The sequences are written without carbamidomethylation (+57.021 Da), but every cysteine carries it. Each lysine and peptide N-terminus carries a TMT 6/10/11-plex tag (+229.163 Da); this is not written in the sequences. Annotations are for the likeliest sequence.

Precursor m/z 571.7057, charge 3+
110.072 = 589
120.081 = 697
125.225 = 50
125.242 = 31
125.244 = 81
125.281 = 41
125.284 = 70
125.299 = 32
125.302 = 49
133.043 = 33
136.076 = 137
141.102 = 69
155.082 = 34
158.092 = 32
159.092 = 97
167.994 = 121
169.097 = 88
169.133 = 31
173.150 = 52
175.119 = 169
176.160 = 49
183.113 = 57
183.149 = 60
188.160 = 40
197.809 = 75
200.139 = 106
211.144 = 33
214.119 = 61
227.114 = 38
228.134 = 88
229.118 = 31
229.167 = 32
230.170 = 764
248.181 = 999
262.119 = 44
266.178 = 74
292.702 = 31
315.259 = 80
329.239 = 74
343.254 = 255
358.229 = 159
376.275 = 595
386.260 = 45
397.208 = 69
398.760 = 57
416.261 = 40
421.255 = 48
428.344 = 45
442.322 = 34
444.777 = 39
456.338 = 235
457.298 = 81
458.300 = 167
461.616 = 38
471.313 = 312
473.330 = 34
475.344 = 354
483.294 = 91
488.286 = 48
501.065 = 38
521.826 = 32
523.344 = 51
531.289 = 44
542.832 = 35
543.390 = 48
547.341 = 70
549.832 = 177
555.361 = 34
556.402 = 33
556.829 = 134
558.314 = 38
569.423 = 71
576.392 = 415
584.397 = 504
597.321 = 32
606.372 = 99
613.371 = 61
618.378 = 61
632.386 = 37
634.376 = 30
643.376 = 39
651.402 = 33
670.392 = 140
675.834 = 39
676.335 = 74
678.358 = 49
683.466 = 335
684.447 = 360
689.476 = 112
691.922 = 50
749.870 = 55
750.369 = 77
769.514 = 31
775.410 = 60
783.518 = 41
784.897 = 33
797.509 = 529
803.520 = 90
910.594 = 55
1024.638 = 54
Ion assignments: 376.28 [y1], 475.34 [y2], 576.39 [y3], 689.48 [y4], 803.52 [y5], 358.23 [b1], 471.31 [b2], 584.40 [b3], 683.47 [b4], 797.51 [b5], 910.59 [b6], 1024.64 [b7], 556.40 [a3], 769.51 [a5], 230.17 [whole tag]
ID: QLLVNINLTVK
Probability correct: 99%
Elemental formula: C73[13C]8H143N17[15N]2O20; Theoretical neutral mass: 1712.0966 Da; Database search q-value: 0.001; Protein match: Ssu-2 homolog, related sequence 1 (ssuh2rs1, A0A8C5CLU1); Position in protein: 263-273; Taxon: Gadus morhua

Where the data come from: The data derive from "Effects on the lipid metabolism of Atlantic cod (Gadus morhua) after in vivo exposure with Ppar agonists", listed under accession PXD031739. The biological material was derived from Gadus morhua. The protein sample was treated with trypsin for digestion. Fragmentation: HCD; instrument: Q Exactive.